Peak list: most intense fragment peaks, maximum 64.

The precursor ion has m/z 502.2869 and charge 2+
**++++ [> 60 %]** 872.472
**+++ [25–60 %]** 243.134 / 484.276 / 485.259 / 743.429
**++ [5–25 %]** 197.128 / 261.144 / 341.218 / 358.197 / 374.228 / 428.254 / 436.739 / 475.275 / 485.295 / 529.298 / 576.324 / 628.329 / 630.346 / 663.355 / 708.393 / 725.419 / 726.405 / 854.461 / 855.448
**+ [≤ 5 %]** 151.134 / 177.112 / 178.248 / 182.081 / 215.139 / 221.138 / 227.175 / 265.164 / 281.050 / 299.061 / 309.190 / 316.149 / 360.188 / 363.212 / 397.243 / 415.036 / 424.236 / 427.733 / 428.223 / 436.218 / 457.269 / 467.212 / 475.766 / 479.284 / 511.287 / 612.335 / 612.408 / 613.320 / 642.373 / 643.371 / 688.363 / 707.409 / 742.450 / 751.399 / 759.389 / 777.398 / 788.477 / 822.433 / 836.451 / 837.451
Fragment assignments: 197.13 [int(TI-18)], 215.14 [int(TI)], 227.18 [b2], 243.13 [y2-18], 261.14 [y2], 341.22 [b3], 374.23 [y3], 428.25 [b4], 457.27 [y4-18], 475.28 [y4], 511.29 [b5-18], 529.30 [b5], 576.32 [y5], 612.34 [b6-18], 613.32 [b6-17], 630.35 [b6], 663.36 [y6], 725.42 [b7-18], 726.41 [b7-17], 743.43 [b7], 759.39 [y7-18], 777.40 [y7], 854.46 [b8-18], 855.45 [b8-17], 872.47 [b8]
Candidates:
1) ILNSTTIEI 99%
PTMs: none
Chemical formula: C44H78N10O16
Precursor mass error: -0.5 ppm
Matched intensity: 62%
Cleavages seen: 7 of 8
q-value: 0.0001
From protein: DNA topoisomerase 2-alpha (TOP2A, P11388)
Measured neutral mass: 1002.559 Da
Order not fixed by the main ion series: none

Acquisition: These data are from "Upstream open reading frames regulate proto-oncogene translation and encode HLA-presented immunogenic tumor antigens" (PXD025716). This one is from Homo sapiens. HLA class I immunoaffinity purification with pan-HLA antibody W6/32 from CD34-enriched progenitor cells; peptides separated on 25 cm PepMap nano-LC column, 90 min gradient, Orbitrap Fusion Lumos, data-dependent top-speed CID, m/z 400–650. Recorded for this sample: material: CD34-enriched hematopoietic progenitor cells from mobilized blood; clinical group: benign (no hematological malignancy); extract: HLA class I peptides (W6/32 immunoaffinity); method: nano-LC-MS/MS, Orbitrap Fusion Lumos, CID, positive. Enzyme: none (no digestion step). Fragmentation technique: CID.